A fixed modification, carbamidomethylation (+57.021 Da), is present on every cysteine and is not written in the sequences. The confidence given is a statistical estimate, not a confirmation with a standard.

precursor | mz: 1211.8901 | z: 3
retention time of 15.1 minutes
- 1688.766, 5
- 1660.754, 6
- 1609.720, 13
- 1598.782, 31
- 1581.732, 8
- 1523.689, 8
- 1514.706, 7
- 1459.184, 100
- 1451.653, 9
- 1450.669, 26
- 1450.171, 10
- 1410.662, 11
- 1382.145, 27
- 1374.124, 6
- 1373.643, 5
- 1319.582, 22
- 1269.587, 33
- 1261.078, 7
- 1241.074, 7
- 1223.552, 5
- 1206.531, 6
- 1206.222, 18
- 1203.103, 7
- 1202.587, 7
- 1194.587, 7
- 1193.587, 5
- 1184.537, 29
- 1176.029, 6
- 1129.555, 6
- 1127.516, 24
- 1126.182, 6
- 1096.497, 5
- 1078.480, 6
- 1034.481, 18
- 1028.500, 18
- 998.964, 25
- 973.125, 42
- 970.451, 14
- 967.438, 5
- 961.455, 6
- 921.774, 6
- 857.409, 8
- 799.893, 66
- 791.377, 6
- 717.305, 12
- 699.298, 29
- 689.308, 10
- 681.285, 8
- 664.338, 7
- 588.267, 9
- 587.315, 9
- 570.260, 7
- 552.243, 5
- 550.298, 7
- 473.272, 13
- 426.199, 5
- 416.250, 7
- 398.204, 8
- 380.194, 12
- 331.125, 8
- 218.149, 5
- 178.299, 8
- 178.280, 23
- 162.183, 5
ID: SGIGTGDEPGPQGLNGEAGPEDPSRETPSQENGPTAK (99%)
Chemical formula: C148H233N45O62 | Calculated monoisotopic mass: 3632.6463 Da | Precursor error: +0.6 ppm | Bond coverage: 20 of 36 | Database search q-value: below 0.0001 | Protein: Protein phosphatase 1G (Ppm1g, Q61074) | Species: Mus musculus | Precursor neutral mass: 3632.648 Da | Residues whose order the peaks leave open: S1-I3, G4-D7, P11-Q12, G16-E17, P20-E21, P23-E26, P28-E31, P34-T35, A36-K37
Fragment matches: 218.149 [y2]; 331.125 [internal-GTGD]; 380.194 [internal-PGPQ]; 398.204 [b5-H2O]; 416.250 [y4]; 473.272 [y5]; 550.298 [internal-PGPQGL]; 570.260 [b7-H2O]; 587.315 [y6]; 588.267 [b7]; 689.308 [a8]; 699.298 [b8-H2O]; 717.305 [b8]; 791.377 [y15-NH3 2+]; 799.893 [y15 2+]; 857.409 [y16 2+]; 961.455 [y18-H2O 2+]; 970.451 [y18 2+]; 998.964 [y19 2+]; 1028.500 [y10]; 1034.481 [y20 2+]; 1078.480 [b12-H2O]; 1096.497 [b12]; 1126.182 [y34 3+]; 1127.516 [y22 2+]; 1129.555 [y11]; 1176.029 [y23-NH3 2+]; 1184.537 [y23 2+]; 1206.222 [precursor-NH3 3+]; 1241.074 [y24 2+]; 1261.078 [y25-NH3 2+]; 1269.587 [y25 2+]; 1373.643 [y27-NH3 2+]; 1382.145 [y27 2+]; 1410.662 [y28 2+]; 1450.171 [y29-H2O 2+]; 1450.669 [b30-H2O 2+]; 1459.184 [y29 2+]; 1514.706 [y30-H2O 2+]; 1523.689 [y30 2+]; 1581.732 [y15-NH3]; 1598.782 [y15]; 1609.720 [b33 2+]; 1688.766 [y34 2+]

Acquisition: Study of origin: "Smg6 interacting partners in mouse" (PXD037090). Organism of origin: Mus musculus. Conditions of this sample: material: chromatoid body from testis; genotype: Smg6 germ-cell conditional knockout (Ngn3-Cre); extract: DDX4 immunoprecipitation (chromatoid body isolation). The proteins underwent trypsin digestion. Acquired on LTQ Orbitrap Elite with HCD.